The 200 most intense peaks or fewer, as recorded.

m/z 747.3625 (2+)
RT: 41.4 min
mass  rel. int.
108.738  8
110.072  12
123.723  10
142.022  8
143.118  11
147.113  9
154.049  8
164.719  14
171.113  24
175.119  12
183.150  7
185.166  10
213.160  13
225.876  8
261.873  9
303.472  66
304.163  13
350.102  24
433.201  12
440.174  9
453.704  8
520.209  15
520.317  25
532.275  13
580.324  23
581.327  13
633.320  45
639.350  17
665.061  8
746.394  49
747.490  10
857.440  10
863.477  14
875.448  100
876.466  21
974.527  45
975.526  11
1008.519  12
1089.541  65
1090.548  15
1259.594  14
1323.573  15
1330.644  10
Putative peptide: VASM[+15.9949]DVELTVEER, firm, 99%
Calculated monoisotopic mass: 1492.7079 Da
Precursor mass error: +1.7 ppm
Share of listed intensity explained: 50%
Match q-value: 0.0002
Observed mass: 1492.710 Da
Stretches of unproven order: V1-A2, S3-M4, E7-L8
Peak identities: 175.12 [y1]; 304.16 [y2]; 433.20 [y3]; 532.28 [y4]; 633.32 [y5]; 875.45 [y7]; 974.53 [y8]; 1089.54 [y9]; 171.11 [b2]; 520.21 [b5]; 857.44 [y7-H2O]; 1330.64 [y12-CH4SO]; 143.12 [a2]; 350.10 [internal-SM[+15.9949]D]; 975.53 [y8 13C]; 1090.55 [y9 13C]

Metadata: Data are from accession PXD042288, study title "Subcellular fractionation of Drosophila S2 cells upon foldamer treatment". Sample organism: Drosophila melanogaster. Digestion was done with trypsin. How were the spectra acquired? On Q Exactive HF, using HCD.